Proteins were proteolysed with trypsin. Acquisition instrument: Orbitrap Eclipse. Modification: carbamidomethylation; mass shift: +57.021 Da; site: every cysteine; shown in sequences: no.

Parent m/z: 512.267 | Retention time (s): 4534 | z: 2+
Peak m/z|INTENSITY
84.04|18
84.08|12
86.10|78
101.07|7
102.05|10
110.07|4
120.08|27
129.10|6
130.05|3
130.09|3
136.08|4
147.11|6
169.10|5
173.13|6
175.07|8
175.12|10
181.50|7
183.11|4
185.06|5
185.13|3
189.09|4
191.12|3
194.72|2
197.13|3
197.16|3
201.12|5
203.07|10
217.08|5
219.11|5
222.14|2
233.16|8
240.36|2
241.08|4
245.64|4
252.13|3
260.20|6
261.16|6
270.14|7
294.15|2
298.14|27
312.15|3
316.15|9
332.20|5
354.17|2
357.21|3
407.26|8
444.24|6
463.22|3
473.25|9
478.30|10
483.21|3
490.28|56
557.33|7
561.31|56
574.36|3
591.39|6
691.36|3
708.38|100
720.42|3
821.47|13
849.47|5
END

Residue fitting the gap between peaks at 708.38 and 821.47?
That is a gap of 113.09, so it matches leucine or isoleucine (L/I) (residue mass 113.08).

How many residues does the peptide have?
It has 9 residues.

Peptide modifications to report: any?
No, there is none to report.

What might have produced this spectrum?
- DSLFAPAFR | 0.99

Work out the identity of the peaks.
86.10 (Imm-L/I); 120.08 (Imm-F); 169.10 (AP internal); 173.13 (SL-CO internal); 175.07 (a2); 175.12 (y1); 183.11 (SL-H2O internal); 185.06 (b2-H2O); 191.12 (FA-CO internal); 201.12 (SL internal); 203.07 (b2); 219.11 (FA internal); 233.16 (LF-CO internal); 245.64 (y4++); 261.16 (LF internal); 298.14 (b3-H2O); 316.15 (b3); 332.20 (LFA internal); 463.22 (b4); 473.25 (y4-NH3); 490.28 (y4); 561.31 (y5); 708.38 (y6); 821.47 (y7)

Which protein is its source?
Transmembrane protein (TGME49_253370, S8GTD8), residues 1663 to 1671.

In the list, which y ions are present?
y1, y4, y5, y6 and y7.